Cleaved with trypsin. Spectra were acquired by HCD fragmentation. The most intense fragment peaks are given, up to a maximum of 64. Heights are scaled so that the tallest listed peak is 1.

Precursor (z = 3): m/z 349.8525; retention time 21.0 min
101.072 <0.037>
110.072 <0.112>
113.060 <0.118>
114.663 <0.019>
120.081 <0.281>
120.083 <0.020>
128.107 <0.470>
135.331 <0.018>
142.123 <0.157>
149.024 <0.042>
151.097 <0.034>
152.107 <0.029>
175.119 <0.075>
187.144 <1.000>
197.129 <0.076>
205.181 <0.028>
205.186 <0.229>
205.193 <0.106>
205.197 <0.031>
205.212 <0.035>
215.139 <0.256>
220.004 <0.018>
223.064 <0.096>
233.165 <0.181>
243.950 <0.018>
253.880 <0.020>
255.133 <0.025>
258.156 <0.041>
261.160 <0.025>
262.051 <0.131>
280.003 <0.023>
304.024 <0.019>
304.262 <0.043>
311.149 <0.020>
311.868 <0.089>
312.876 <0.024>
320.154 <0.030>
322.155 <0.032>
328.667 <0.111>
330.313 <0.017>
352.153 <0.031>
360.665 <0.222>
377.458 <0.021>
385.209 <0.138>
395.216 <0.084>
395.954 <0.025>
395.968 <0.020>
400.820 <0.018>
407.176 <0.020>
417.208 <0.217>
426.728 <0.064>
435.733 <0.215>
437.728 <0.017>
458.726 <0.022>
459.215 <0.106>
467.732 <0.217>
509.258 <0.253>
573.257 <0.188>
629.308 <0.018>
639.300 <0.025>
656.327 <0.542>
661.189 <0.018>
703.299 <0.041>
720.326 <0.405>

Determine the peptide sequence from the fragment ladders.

A precursor at m/z 349.8525 with charge 3+ means a neutral mass of 1046.536 Da.

Stepping through the y ions from the C-terminus, beginning from water plus a proton (19.018):
y1 175.119: +156.101 = R
y2 322.155: +147.036 = M(+15.99)
y3 459.215: +137.060 = H
y4 573.257: +114.042 = N
y5 720.326: +147.069 = F
MH+ exceeds the last y ion by 327.22, corresponding to a gap (residues unknown)

Reading, N- to C-terminus: {327.22}FNHM[Oxidation]R (unresolved stretches are given as masses).

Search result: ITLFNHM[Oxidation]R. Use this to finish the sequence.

327.22: ITL, 327.216 by calculation
The peptide's calculated mass is 1046.533 Da.

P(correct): 99%
Matched peaks:
175.119: y_1
322.155: y_2
459.215: y_3
573.257: y_4
720.326: y_5
360.665: y_5++
417.208: y_6++
467.732: y_7++
215.139: b_2
258.156: y_2-CH4SO
395.216: y_3-CH4SO
509.258: y_4-CH4SO
656.327: y_5-CH4SO
703.299: y_5-NH3
328.667: y_5-CH4SO++
352.153: y_5-NH3++
385.209: y_6-CH4SO++
435.733: y_7-CH4SO++
458.726: y_7-H2O++
197.129: b_2-H2O
187.144: a_2
233.165: LF-CO internal
261.160: LF internal
110.072: imm H
120.081: imm F